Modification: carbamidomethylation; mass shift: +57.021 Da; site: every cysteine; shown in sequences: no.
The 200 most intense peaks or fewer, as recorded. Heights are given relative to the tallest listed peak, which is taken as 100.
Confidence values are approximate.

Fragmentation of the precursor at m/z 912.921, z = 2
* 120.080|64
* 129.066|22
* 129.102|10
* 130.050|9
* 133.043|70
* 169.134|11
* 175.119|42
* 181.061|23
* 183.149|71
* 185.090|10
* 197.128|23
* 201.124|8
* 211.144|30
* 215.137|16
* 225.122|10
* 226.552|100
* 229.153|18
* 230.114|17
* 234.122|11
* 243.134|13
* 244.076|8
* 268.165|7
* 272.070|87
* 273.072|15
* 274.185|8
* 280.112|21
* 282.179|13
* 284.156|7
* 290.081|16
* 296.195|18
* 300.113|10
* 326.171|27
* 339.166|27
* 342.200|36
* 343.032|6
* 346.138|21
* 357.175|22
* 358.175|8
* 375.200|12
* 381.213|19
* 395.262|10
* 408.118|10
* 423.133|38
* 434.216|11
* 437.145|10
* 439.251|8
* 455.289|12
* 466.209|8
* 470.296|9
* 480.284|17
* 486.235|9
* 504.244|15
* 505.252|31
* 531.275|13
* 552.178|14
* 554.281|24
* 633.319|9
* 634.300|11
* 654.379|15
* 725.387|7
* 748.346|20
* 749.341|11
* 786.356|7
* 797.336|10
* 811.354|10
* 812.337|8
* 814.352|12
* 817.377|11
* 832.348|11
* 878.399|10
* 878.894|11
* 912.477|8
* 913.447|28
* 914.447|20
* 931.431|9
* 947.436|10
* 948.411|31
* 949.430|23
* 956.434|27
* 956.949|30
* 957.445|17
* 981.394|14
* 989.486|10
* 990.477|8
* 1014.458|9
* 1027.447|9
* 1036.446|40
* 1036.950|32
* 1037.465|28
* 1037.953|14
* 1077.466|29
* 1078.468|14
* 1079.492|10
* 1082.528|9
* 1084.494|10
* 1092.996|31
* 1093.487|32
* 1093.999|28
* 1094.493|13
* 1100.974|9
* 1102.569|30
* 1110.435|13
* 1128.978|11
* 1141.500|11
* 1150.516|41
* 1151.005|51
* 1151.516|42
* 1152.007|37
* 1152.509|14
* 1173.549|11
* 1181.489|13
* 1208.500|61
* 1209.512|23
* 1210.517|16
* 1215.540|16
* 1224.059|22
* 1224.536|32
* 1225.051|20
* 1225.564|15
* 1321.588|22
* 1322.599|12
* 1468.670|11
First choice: EINFIMEGEETELDR, probability 99%
Modified residues: none | Calculated mass: 1823.8247 Da | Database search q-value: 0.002 | Protein match: Chemotaxis protein CheA (CBS1_00375, A0ABX5QPM3) | Position in protein: 385-399 | Species: Fervidobacterium changbaicum | Measured neutral mass: 1823.827 Da
Matched peaks: 120.080 immonium F, 175.119 y1+, 215.137 a2+, 225.122 b2-H2O+, 243.134 b2+, 339.166 b3-H2O+, 357.175 b3+, 466.209 y8-NH3++, 486.235 b4-H2O+, 504.244 b4+, 633.319 y5+, 1077.466 y9+, 1078.468 y9+ 13C, 1208.500 y10+, 1209.512 y10+ 13C, 1210.517 y10+ 13C2, 1321.588 y11+, 1322.599 y11+ 13C, 1468.670 y12+

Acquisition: Sample source (organism): Fervidobacterium changbaicum. Comparative shotgun proteomics of the thermophilic bacterium Fervidobacterium changbaicum CBS-1 grown anaerobically on chicken feather or glucose as sole carbon source. Cellular proteome and exoproteome were analysed to find enzymes involved in feather keratin degradation. Proteolytic enzyme: trypsin. The mass spectrometer used for acquisition was Orbitrap Exploris 480.